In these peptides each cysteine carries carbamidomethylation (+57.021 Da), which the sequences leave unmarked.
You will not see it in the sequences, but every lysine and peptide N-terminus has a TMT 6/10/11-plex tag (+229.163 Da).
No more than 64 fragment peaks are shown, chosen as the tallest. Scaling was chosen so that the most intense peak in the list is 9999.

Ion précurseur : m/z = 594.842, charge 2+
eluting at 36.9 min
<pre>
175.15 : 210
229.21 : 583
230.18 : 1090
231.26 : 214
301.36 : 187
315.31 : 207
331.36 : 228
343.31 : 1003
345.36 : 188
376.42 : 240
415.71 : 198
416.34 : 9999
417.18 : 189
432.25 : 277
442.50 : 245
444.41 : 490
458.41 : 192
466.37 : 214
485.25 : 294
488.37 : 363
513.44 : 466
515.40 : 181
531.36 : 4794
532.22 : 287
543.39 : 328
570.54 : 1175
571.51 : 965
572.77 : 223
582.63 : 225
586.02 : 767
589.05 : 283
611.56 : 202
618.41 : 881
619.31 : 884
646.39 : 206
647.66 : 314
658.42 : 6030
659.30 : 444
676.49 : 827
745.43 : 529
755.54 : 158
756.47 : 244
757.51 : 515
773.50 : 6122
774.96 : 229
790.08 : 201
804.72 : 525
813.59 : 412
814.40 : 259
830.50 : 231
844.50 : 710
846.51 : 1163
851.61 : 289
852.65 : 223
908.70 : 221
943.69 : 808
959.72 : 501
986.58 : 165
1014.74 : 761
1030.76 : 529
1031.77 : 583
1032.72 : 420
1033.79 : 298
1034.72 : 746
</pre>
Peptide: LTVDN(deam)AVAR
Match probability: 0.99
Competing matches: none close
Elemental formula: C48[13C]4H90N13[15N]O17
Theoretical neutral mass: 1187.6713 Da
Share of listed intensity explained: 69%
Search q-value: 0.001
From protein: Desmoplakin (Dsp, E9Q557)
Species: Mus musculus
Observed mass: 1187.669 Da
Order taken from the database: none
Annotation:
<pre>
175.15 : 210 = y1
229.21 : 583 = y2-NH3
230.18 : 1090 = none
231.26 : 214 = none
301.36 : 187 = none
315.31 : 207 = a1
331.36 : 228 = none
343.31 : 1003 = b1
345.36 : 188 = y3
376.42 : 240 = none
415.71 : 198 = none
416.34 : 9999 = y4
417.18 : 189 = y4 iso1
432.25 : 277 = none
442.50 : 245 = none
444.41 : 490 = b2
458.41 : 192 = none
466.37 : 214 = none
485.25 : 294 = none
488.37 : 363 = none
513.44 : 466 = none
515.40 : 181 = a3
531.36 : 4794 = y5
532.22 : 287 = y5 iso1
543.39 : 328 = b3
570.54 : 1175 = none
571.51 : 965 = none
572.77 : 223 = none
582.63 : 225 = none
586.02 : 767 = p-H2O²⁺
589.05 : 283 = none
611.56 : 202 = none
618.41 : 881 = none
619.31 : 884 = none
646.39 : 206 = y6
647.66 : 314 = none
658.42 : 6030 = b4
659.30 : 444 = b4 iso1
676.49 : 827 = none
745.43 : 529 = y7
755.54 : 158 = b5-H2O
756.47 : 244 = b5-NH3
757.51 : 515 = none
773.50 : 6122 = b5
774.96 : 229 = none
790.08 : 201 = none
804.72 : 525 = none
813.59 : 412 = none
814.40 : 259 = none
830.50 : 231 = none
844.50 : 710 = b6
846.51 : 1163 = y8
851.61 : 289 = none
852.65 : 223 = none
908.70 : 221 = none
943.69 : 808 = b7
959.72 : 501 = none
986.58 : 165 = none
1014.74 : 761 = b8
1030.76 : 529 = none
1031.77 : 583 = none
1032.72 : 420 = none
1033.79 : 298 = none
1034.72 : 746 = none
</pre>

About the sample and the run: The sample derives from Mus musculus. Conditions of this sample: strain: Diversity Outbred; material: heart; mixed in run: 10 mice of ages 6, 12 and 18 months, both sexes. Digestion enzyme: trypsin. These are CID spectra acquired on Orbitrap Fusion. Fragments were measured at unit resolution, so match them within 0.5 m/z.